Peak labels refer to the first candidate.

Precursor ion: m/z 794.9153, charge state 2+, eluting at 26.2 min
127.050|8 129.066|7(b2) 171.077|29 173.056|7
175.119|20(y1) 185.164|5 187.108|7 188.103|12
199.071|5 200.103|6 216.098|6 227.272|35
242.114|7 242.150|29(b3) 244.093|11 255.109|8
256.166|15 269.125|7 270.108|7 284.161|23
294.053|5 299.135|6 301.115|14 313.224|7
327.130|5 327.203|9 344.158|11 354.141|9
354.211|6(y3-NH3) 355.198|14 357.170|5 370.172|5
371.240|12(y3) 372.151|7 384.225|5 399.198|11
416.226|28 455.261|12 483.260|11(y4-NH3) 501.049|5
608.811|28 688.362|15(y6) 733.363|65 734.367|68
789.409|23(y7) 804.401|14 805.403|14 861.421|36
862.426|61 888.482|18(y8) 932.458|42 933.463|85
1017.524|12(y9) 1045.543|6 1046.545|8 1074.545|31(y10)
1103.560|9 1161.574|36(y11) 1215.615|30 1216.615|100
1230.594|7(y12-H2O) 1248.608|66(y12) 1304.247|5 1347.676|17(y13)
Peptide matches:
1) AGIVSSGEVTSTEPVR	almost certain, 99%
Molecular formula: C66H113N19O26 | Monoisotopic mass: 1587.8104 Da | Mass error: +3.5 ppm | Explained intensity: 25% | Cleavages seen: 11 of 15 | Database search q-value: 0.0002 | Neutral mass: 1587.816 Da

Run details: Cleaved with trypsin. Fragmentation | HCD.